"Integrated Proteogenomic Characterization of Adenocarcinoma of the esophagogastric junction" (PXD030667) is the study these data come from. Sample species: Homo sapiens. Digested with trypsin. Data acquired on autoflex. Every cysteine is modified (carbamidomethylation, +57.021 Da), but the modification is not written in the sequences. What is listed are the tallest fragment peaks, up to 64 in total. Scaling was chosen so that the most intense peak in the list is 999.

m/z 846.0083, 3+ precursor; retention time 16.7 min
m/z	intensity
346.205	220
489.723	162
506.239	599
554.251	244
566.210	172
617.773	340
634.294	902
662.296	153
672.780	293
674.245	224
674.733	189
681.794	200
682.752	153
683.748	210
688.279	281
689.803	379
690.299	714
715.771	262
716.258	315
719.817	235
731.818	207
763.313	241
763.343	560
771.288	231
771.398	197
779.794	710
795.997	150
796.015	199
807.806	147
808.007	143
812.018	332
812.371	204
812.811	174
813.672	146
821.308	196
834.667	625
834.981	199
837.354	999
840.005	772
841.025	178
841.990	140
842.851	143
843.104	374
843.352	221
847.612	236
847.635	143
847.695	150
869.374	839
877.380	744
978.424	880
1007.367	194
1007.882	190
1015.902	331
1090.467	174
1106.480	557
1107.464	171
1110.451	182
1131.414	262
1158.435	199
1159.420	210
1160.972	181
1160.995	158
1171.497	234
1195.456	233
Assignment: DTTSDKDDS[Phospho]LGSQQTNEQCAQK
Confidence: 0.50
Competing matches: DTTS[Phospho]DKDDSLGSQQTNEQCAQK 0.25; DTT[Phospho]SDKDDSLGSQQTNEQCAQK 0.10; DT[Phospho]TSDKDDSLGSQQTNEQCAQK 0.10
Taxon: Homo sapiens
Observed mass: 2535.003 Da
Labelled peaks for the leading candidate:
346.205	220	y3
489.723	162	y8(2+)
506.239	599	y4
554.251	244	unknown
566.210	172	unknown
617.773	340	y10(2+)
634.294	902	y5
662.296	153	unknown
672.780	293	unknown
674.245	224	unknown
674.733	189	unknown
681.794	200	unknown
682.752	153	unknown
683.748	210	unknown
688.279	281	unknown
689.803	379	y12(2+)
690.299	714	unknown
715.771	262	b13(2+)
716.258	315	unknown
719.817	235	unknown
731.818	207	unknown
763.313	241	b7
763.343	560	y6
771.288	231	b14-NH3(2+)
771.398	197	unknown
779.794	710	b14(2+)
795.997	150	unknown
796.015	199	unknown
807.806	147	unknown
808.007	143	unknown
812.018	332	unknown
812.371	204	unknown
812.811	174	unknown
813.672	146	unknown
821.308	196	b15-H2O(2+)
834.667	625	unknown
834.981	199	unknown
837.354	999	unknown
840.005	772	precursor-H2O(3+)
841.025	178	unknown
841.990	140	unknown
842.851	143	unknown
843.104	374	unknown
843.352	221	unknown
847.612	236	unknown
847.635	143	unknown
847.695	150	unknown
869.374	839	unknown
877.380	744	y7
978.424	880	y8
1007.367	194	b18-NH3(2+)
1007.882	190	unknown
1015.902	331	b18(2+)
1090.467	174	unknown
1106.480	557	y9
1107.464	171	unknown
1110.451	182	unknown
1131.414	262	b20(2+)
1158.435	199	b10
1159.420	210	unknown
1160.972	181	unknown
1160.995	158	unknown
1171.497	234	unknown
1195.456	233	b21(2+)